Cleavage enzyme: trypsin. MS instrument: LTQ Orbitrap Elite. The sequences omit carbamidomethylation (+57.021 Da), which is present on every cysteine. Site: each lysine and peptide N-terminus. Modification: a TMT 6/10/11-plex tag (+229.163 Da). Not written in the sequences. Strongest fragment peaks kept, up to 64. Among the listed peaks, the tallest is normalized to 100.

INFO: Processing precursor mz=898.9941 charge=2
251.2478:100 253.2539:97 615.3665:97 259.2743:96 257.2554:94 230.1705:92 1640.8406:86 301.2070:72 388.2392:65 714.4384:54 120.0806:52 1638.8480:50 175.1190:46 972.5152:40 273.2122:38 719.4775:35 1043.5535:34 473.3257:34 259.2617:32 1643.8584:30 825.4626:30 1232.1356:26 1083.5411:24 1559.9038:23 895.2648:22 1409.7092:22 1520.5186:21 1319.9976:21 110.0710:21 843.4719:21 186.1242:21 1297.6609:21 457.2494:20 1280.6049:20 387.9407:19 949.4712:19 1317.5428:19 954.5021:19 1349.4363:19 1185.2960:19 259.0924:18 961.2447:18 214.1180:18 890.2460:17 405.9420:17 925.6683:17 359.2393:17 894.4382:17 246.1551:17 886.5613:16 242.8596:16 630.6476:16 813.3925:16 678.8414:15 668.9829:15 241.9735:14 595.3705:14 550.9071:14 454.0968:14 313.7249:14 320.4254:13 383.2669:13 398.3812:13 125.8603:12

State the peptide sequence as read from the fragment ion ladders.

Neutral precursor mass: 1795.974 Da, from m/z 898.9941 at charge 2+.

y series, read from the C-terminus, beginning at water plus a proton (19.018):
y1 175.1190: +156.1012 = R
y2 246.1551: +71.0361 = A
y3 359.2393: +113.0842 = L/I
y? 825.4626: +466.2233 = a gap that this step does not resolve
y? 954.5021: +129.0395 = E
y? 1083.5411: +129.0390 = E
MH+ - last y ion: 713.44 = a gap that this step does not resolve

Stepping through the b ions from the N-terminus, beginning from a proton (1.007):
b1 301.2070: +300.1997 = A with the terminal +229.16
b2 388.2392: +87.0322 = S
b4 615.3665: +227.1273 = tentatively A + R, or L/I + N, or Q + V, order unknown
b5 714.4384: +99.0719 = V
b6 843.4719: +129.0335 = E
b7 972.5152: +129.0433 = E
b8 1043.5535: +71.0383 = A

The complement of y 359.2393 lies 395.20 from b 1043.5535: a gap that this step does not resolve

What the steps support is AS<gap 227.1273>VEEA<gap 395.20>LAR; they leave the rest open. I and L are not distinguished.

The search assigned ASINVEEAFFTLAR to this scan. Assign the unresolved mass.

- IN: calculated 227.127, observed 227.1273
- FFT: calculated 395.185, observed 395.20
Peptide mass: 1795.967 Da (calculated).

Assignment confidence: near certain
What each peak is: imm. F 120.0806 | y1 175.1190 | intact tag 230.1705 | y2 246.1551 | a1 273.2122 | b1 301.2070 | y3 359.2393 | b2 388.2392 | a3 473.3257 | b4 615.3665 | b5 714.4384 | y7 825.4626 | b6 843.4719 | y8 954.5021 | b7 972.5152 | b8 1043.5535 | y9 1083.5411